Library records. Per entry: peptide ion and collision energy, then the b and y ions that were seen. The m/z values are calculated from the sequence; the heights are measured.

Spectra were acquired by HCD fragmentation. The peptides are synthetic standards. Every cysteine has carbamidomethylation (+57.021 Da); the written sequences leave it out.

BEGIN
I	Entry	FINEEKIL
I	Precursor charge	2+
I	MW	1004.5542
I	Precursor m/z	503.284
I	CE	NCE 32
# mass,int %,assignment
874.467,31,b7
761.383,62,b6
745.409,100,y6
633.288,18,b5
631.366,17,y5
504.245,13,b4
502.324,21,y4
375.203,16,b3
373.281,43,y3
261.160,64,b2
245.186,17,y2
132.102,64,y1
END

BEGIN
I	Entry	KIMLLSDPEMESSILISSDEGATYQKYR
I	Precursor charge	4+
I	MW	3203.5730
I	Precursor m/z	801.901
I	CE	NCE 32
# mass,int %,assignment
1574.780,2,b14
1517.723,8,y13
1461.696,6,b13
1404.639,33,y12
1317.607,12,y11
1287.632,5,b11
1230.575,9,y10
1202.570,3,y21++
1158.590,16,b10
1154.044,3,y20++
1115.548,15,y9
1089.523,12,y19++
1027.549,42,b9
1024.003,17,y18++
986.505,24,y8
959.481,30,y17++
929.484,10,y7
915.965,22,y16++
898.507,3,b8
872.449,27,y15++
858.447,21,y6
844.436,4,b15++
815.907,90,y14++
801.454,62,b7
787.894,3,b14++
759.365,89,y13++
757.399,14,y5
731.352,6,b13++
702.823,100,y12++
687.836,3,b12++
686.427,8,b6
659.307,34,y11++
644.320,15,b11++
615.791,10,y10++
599.395,22,b5
594.336,10,y4
579.799,4,b10++
558.278,16,y9++
544.274,2,y14+++
514.278,5,b9++
493.756,6,y8++
486.311,14,b4
466.277,9,y3
449.757,4,b8++
429.727,3,y6++
373.227,6,b3
338.182,12,y2
242.186,3,b2
175.119,15,y1
END

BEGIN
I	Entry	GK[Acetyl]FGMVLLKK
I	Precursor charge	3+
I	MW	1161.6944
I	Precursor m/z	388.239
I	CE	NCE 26
# mass,int %,assignment
788.506,43,y7
731.485,18,y6
600.444,39,y5
563.265,24,b5
501.376,68,y4
468.291,100,y8++
432.224,19,b4
394.757,23,y7++
388.292,49,y3
375.203,7,b3
366.246,9,y6++
300.726,6,y5++
275.208,34,y2
251.192,11,y4++
228.134,47,b2
147.113,16,y1
END

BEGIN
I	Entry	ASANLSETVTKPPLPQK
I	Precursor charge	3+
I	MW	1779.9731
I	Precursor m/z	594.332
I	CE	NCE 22
# mass,int %,assignment
908.556,4,y8
855.475,16,y16++
811.959,74,y15++
776.441,54,y14++
719.419,37,y13++
679.414,14,y6
662.877,100,y12++
619.361,12,y11++
554.840,5,y10++
457.241,11,b5
372.224,4,y3
344.156,7,b4
340.211,5,y6++
230.114,2,b3
159.076,25,b2
END

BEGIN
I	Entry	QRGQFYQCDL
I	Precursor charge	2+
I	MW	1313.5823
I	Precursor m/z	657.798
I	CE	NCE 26
# mass,int %,assignment
1183.495,16,b9
1068.468,17,b8
908.437,100,b7
780.379,70,b6
698.281,6,y5
617.315,46,b5
592.251,25,b9++
535.218,18,y4
534.738,11,b8++
470.247,39,b4
454.722,14,b7++
407.159,56,y3
390.693,10,b6++
285.167,11,b2
247.129,27,y2
132.102,8,y1
END

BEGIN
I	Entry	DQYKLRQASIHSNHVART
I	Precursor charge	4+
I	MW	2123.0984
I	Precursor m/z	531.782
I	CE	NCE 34
# mass,int %,assignment
921.465,5,y8
784.406,28,y7
771.395,3,b13++
697.374,20,y6
670.857,2,b11++
648.335,7,b5
627.678,17,y16+++
602.328,6,b10++
596.813,4,y11++
583.331,38,y5
573.324,16,y15+++
561.294,6,y10++
545.786,5,b9++
530.625,16,y14+++
517.778,4,y9++
502.270,11,b8++
492.931,6,y13+++
476.585,2,b12+++
466.751,2,b7++
461.236,35,y8++
447.574,2,b11+++
446.272,78,y4
407.156,5,b3
402.722,7,b6++
392.707,26,y7++
349.191,10,y6++
347.204,71,y3
324.671,1,b5++
307.827,1,y8+++
292.169,55,y5++
276.167,8,y2
244.093,100,b2
120.066,26,y1
END

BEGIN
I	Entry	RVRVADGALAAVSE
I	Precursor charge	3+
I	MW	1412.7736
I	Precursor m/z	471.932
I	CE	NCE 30
# mass,int %,assignment
1080.627,2,b11
633.867,8,b13++
590.352,30,b12++
540.817,100,b11++
505.299,43,b10++
469.780,10,b9++
413.238,2,b8++
349.209,10,b6++
235.092,36,y2
148.060,22,y1
END

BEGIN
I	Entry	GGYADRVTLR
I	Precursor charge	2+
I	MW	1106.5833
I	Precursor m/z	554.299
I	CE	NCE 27
# mass,int %,assignment
933.479,21,b9
820.395,7,b8
719.347,4,b7
644.420,1,y5
525.788,2,y9++
497.277,3,y8++
488.319,8,y4
464.178,1,b5
415.746,2,y7++
389.251,6,y3
380.227,1,y6++
349.151,4,b4
322.714,100,y5++
288.203,4,y2
278.114,11,b3
175.119,39,y1
END

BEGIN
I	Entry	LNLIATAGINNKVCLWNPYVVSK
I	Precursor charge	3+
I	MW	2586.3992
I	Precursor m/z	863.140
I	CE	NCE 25
# mass,int %,assignment
1265.635,14,y10
1180.643,18,y21++
1124.101,36,y20++
1105.604,5,y9
1067.559,100,y19++
1032.041,50,y18++
992.520,14,y8
981.517,23,y17++
945.998,45,y16++
917.488,5,y15++
860.946,5,y14++
806.441,9,y7
692.398,18,y6
626.387,5,b6
525.340,9,b5
454.302,14,b4
341.218,50,b3
333.213,9,y3
234.145,9,y2
228.134,41,b2
END

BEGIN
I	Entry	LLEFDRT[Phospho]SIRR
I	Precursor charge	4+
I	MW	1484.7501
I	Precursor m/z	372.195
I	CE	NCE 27
# mass,int %,assignment
630.298,34,y9++
565.777,41,y8++
458.229,47,y10+++
434.729,73,y6++
420.535,15,y9+++
377.520,16,y8+++
266.172,42,y4++
227.175,29,b2
175.119,100,y1
END

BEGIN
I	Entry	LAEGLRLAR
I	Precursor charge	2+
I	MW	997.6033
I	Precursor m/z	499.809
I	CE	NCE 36
# mass,int %,assignment
885.526,7,y8
824.499,26,b8
814.489,9,y7
753.462,10,b7
685.447,7,y6
640.378,20,b6
515.341,1,y4
443.267,33,y8++
407.748,14,y7++
371.193,4,b4
359.240,21,y3
343.227,100,y6++
314.716,3,y5++
314.171,6,b3
246.156,13,y2
185.128,63,b2
175.119,78,y1
END